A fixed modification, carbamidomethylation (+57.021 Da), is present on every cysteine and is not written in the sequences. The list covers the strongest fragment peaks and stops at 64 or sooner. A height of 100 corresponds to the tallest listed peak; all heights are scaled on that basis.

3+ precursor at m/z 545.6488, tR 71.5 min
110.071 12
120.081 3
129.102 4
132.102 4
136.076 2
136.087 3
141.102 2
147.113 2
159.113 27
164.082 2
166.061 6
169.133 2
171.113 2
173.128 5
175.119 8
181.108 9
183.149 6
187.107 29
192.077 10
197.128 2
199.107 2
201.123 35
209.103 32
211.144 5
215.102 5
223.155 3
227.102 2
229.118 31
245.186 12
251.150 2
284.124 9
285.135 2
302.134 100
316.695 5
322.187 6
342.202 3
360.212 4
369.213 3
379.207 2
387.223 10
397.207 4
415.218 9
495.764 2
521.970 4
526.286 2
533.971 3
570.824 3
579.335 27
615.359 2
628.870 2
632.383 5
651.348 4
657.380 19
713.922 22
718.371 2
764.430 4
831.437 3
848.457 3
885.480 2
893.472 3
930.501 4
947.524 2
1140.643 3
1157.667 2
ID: AHLGVPIVTDSTLRR (very high)
PTMs: none
Chemical formula: C71H123N23O21
Mass error: -1.1 ppm
Share of listed intensity explained: 32%
Bonds covered: 9 of 14
Source protein: Syntaxin-binding protein 1 (STXBP1, P61763)
Protein positions: 444-458
Organism: Bos taurus
Neutral mass: 1633.925 Da
Peptide ends: one end was not made by the enzyme
Residues the ladder does not order: P6-I7, T9-D10, S11-R14
Identified fragments:
- 110.071: imm(H)
- 175.119: y1
- 181.108: a2
- 209.103: b2
- 316.695: y5²⁺
- 322.187: b3
- 379.207: b4
- 521.970: y14³⁺
- 526.286: int. PIVTD
- 570.824: y10-NH3²⁺
- 579.335: y10²⁺
- 615.359: y5-NH3
- 628.870: y11²⁺
- 632.383: y5
- 657.380: y12²⁺
- 713.922: y13²⁺
- 831.437: y7-NH3
- 848.457: y7
- 930.501: y8-NH3
- 947.524: y8
- 1140.643: y10-NH3
- 1157.667: y10

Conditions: This sample is of Bos taurus origin. Recorded for this sample: material: rod outer segment membranes. Digested with trypsin. Fragmentation by HCD; spectra measured on Orbitrap Exploris 480.